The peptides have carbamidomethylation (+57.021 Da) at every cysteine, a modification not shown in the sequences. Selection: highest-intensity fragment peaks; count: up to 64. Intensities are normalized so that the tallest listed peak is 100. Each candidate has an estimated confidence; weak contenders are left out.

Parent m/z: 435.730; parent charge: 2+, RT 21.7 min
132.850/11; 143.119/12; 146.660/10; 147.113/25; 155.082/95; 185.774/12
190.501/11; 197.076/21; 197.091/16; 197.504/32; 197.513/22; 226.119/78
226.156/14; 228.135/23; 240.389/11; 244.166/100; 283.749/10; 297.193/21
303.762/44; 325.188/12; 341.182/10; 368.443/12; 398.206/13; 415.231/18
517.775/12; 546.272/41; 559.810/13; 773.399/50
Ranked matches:
1. PGAVMGNPK	very high, 99%
Monoisotopic mass: 869.4429 Da
Matched intensity: 67%
Bonds covered: 7 of 8
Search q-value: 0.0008
Measured neutral mass: 869.445 Da
Peptide ends: one end was not made by the enzyme
Residues whose order the peaks leave open: G6-N7
Peak labels: y1+ (147.113), b2+ (155.082), b3+ (226.119), y2-H2O+ (226.156), internal GAV (228.135), y2+ (244.166), a4+ (297.193), b4+ (325.188), y3-NH3+ (341.182), y4-NH3+ (398.206), y4+ (415.231), y5+ (546.272), y8+ (773.399)

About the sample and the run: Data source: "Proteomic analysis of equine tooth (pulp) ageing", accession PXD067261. The sample was obtained from Equus caballus. Sample conditions: material: dental pulp of cheek tooth; extract: guanidine hydrochloride extract. Proteolytic enzyme: trypsin. Source instrument: Q Exactive HF.